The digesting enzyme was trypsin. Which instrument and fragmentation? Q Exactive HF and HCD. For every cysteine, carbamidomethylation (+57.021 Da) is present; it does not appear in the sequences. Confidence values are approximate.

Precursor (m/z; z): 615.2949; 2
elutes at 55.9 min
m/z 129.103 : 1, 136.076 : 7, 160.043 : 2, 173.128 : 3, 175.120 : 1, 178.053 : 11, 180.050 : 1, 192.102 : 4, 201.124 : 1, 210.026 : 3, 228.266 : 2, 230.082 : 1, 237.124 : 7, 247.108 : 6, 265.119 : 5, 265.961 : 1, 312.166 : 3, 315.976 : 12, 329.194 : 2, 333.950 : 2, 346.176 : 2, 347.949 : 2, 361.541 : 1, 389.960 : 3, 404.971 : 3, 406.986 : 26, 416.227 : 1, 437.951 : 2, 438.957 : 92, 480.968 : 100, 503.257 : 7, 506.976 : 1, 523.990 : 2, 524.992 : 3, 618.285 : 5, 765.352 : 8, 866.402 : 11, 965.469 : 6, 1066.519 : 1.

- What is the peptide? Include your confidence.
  {"YTVTFDSSPGR": "secure, 99%"}

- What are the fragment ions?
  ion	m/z
y8	866.402
y7	765.352
imm(Y)	136.076
y5	503.257
a2	237.124
y9	965.469
b2-H2O	247.108
b2	265.119
y6	618.285
y3-NH3	312.166
b3-H2O	346.176
y3	329.194
y10	1066.519
y1	175.120
y4	416.227

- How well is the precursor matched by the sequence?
  Theoretical m/z = 615.2935, thus error = +2.3 ppm.